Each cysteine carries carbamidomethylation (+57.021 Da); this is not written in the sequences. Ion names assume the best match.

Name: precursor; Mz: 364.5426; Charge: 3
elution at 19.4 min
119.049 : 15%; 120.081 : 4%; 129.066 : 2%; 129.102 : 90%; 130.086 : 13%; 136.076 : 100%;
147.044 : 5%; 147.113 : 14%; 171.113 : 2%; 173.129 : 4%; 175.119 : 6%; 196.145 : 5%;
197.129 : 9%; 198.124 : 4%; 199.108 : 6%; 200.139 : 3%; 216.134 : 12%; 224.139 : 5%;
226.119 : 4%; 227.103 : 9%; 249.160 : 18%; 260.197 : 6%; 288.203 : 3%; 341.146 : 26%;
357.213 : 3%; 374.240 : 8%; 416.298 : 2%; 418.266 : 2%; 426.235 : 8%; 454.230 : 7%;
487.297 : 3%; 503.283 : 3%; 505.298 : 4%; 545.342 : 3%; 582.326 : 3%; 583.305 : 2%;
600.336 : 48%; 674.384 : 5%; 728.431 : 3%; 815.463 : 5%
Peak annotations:
147.11  y1
260.20  y2
374.24  y3
503.28  y4
600.34  y5
728.43  y6
815.46  y7
129.10  y1-H2O
130.09  y1-NH3
357.21  y3-NH3
582.33  y5-H2O
583.31  y5-NH3
249.16  a2
198.12  SK-H2O internal
199.11  PE-CO internal
216.13  SK internal
227.10  PE internal
341.15  PEN internal
454.23  PENL internal
136.08  Y immonium
Best candidate: YISKPENLK (prob. 0.99)
Modified residues: none
Molecular formula: C50H82N12O15
Precursor error: +3.4 ppm
Intensity explained: 80%
Backbone bonds with an ion: 7 of 8
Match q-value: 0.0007

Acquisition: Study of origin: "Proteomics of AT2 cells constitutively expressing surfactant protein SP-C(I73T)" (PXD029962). Source species: Mus musculus. Experimental condition: strain: C57BL/6J; material: isolated lung alveolar type 2 cells; genotype: wild type (WT/CreERT). Proteolytic enzyme: trypsin. Instrument: Q Exactive HF (fragmentation by HCD).